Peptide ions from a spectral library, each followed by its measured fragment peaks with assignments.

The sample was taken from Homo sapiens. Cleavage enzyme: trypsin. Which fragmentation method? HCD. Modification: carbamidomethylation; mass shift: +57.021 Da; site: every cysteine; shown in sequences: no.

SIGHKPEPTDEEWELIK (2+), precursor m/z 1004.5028
110.0717 49 immonium H
129.1021 21 y1-H2O+
152.0815 13
159.0913 13 immonium W
167.0927 49 internal-GH-CO
173.1283 14 a2+
178.0607 13
180.0768 25
195.0877 48 internal-GH
247.1560 12
260.1969 13 y2+
266.1611 33 internal-HK
288.1455 38
314.1343 12 internal-PTD
316.1299 13 internal-EW
323.1833 31 internal-GHK
367.2092 77 a4+
373.2798 13 y3+
395.2036 98 b4+
505.2862 14 b5-H2O+
523.2996 93 b5+
572.2205 7 internal-PTDEE
688.4024 21 y5+
749.3939 17 b7+
754.3473 11
818.3660 28 b14++
818.8707 44 b14++ isotope
874.9089 13 b15++
875.4116 24 b15++ isotope
946.4945 13 y7+
947.4850 12 b9+
1000.4292 13
1062.5168 17 b10+
1113.4529 8
1114.4492 16
1226.5237 18
1259.6083 32 y10+
1260.6379 22
1320.6021 14 b12+
1485.7111 100 y12+
Certainty: near certain

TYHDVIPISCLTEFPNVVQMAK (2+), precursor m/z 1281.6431
110.0719 15 immonium H
120.0813 3 immonium F
129.1027 4 y1-H2O+
138.0552 12
204.0872 4
221.5348 22
221.5484 17
253.0932 15 internal-HD
301.1325 4 internal-YH
352.1617 16 internal-HDV
402.1800 18 b3+
410.2401 4 internal-PNVV
460.2191 4 y4-NH3+
465.2466 17 internal-HDVI
477.2525 3 y4+
517.2053 59 b4+
576.3185 11 y5+
588.2776 22 a5+
598.2631 6 b5-H2O+
616.2737 100 b5+
630.2880 5
632.1744 3
701.3609 15 a6+
711.3445 12 b6-H2O+
729.3585 58 b6+
797.4216 3
886.4850 36 y8+
930.4557 3
948.4492 6
1033.5461 10 y9+
1034.5533 11 y9+ isotope
1217.5916 3
1254.7499 4
1263.6494 4 y11+
1264.6512 6 y11+ isotope
1455.9752 3
1531.7228 3
1536.7559 4 y13+
1623.7921 6 y14+
1833.9244 38 y16+
Certainty: near certain